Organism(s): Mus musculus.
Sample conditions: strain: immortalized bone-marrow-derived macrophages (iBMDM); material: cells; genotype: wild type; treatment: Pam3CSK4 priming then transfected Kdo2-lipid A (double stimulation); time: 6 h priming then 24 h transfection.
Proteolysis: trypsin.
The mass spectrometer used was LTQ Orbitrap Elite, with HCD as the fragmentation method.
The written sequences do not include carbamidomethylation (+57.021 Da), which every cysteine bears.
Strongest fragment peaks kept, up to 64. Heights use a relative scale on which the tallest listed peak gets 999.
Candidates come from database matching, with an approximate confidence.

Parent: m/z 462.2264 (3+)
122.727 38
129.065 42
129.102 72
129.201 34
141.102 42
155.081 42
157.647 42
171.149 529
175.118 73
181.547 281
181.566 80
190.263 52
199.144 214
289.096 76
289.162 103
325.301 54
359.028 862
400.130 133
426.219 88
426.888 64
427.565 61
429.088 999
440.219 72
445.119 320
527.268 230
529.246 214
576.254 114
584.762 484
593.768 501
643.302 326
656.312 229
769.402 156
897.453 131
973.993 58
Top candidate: VVECQLETHNR (near certain)
PTMs: only the fixed ones | Chemical formula: C56H93N19O20S | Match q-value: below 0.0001 | Protein: Serine/threonine-protein kinase WNK1 (Wnk1, P83741) | Residues: 1127-1137 | Stretches of unproven order: none
Ions assigned:
175.118 → y1
289.162 → y2
426.219 → y3
527.268 → y4
656.312 → y5
769.402 → y6
897.453 → y7
529.246 → y8^2
593.768 → y9^2
643.302 → y10^2
199.144 → b2
584.762 → y9-H2O^2
171.149 → a2
289.096 → int CQ